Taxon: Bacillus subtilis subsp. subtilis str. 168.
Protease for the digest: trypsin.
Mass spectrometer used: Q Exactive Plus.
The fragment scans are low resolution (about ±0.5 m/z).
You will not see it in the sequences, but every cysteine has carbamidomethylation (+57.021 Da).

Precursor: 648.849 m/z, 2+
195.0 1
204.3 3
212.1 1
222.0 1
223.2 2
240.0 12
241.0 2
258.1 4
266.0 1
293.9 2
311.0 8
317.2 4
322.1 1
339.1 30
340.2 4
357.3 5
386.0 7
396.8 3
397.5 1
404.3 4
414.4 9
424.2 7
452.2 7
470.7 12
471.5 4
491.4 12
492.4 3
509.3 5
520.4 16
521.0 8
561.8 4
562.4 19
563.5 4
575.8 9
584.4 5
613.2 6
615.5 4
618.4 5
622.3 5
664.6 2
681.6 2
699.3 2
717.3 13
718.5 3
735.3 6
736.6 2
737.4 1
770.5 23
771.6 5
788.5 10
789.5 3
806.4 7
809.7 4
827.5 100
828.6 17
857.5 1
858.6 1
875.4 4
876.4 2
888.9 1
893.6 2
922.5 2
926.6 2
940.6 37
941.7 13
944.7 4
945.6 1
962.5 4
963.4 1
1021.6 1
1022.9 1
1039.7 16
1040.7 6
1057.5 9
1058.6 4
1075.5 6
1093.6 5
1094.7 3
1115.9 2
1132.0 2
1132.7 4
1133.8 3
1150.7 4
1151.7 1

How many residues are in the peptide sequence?
The peptide has 13 residues.

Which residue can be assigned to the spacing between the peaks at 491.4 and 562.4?
The gap equals 71.0 and corresponds to alanine (A), which has a residue mass of 71.0.

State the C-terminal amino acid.
Residue: lysine (K).

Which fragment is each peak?
y2 = 204.3, b2-18 = 240.0, b2 = 258.1, b3 = 357.3, y8^2 = 386.0, y4 = 404.3, y9^2 = 414.4, y10^2 = 470.7, y5 = 491.4, y5 iso1 = 492.4, b5-18 = 509.3, y11^2 = 520.4, y6 = 562.4, y6 iso1 = 563.5, y12^2 = 584.4, y7-18 = 615.5, b7-18 = 717.3, b7 = 735.3, y8 = 770.5, y8 iso1 = 771.6, b8-18 = 788.5, b8 = 806.4, y9 = 827.5, y9 iso1 = 828.6, b9-18 = 875.4, y10 = 940.6, y10 iso1 = 941.7, b10-18 = 962.5, y11 = 1039.7, y11 iso1 = 1040.7, b11 = 1093.6, b11 iso1 = 1094.7, b12-18 = 1132.7, b12-18 iso1 = 1133.8

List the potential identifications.
  EQVIGHAASSLGK: 99%

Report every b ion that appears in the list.
b2, b3, b7, b8 and b11.

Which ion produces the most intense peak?
That peak, m/z 827.5, is y9: the last 9 residues (GHAASSLGK), charge 1+.

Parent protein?
Putative endonuclease MutS2 (mutSB, P94545), residues 16 to 28.